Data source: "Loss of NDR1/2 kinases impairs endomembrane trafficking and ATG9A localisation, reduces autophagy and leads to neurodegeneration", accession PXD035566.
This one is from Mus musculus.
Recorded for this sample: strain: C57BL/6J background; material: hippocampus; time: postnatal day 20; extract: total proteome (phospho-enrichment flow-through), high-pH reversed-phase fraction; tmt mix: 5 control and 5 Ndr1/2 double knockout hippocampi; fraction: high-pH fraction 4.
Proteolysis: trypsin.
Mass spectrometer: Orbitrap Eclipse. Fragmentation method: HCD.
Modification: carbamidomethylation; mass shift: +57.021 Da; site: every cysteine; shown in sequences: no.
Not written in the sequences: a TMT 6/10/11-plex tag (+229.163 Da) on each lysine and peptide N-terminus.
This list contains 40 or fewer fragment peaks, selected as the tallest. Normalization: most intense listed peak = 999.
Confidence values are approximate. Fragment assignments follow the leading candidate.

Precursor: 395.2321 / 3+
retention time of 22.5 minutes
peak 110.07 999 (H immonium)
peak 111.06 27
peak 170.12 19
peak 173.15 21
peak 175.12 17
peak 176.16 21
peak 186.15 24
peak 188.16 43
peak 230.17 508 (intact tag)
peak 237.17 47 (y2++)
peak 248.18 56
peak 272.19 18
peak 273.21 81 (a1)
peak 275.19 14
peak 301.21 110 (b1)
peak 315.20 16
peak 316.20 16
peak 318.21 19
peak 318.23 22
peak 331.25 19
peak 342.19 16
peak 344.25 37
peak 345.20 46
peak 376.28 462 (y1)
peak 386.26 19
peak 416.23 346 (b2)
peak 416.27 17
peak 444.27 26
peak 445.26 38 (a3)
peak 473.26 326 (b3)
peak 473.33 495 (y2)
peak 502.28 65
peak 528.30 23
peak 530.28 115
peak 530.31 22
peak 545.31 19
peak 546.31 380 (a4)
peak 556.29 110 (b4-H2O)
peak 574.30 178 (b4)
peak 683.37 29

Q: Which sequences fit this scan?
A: AN(+0.98)GTHPK - 0.99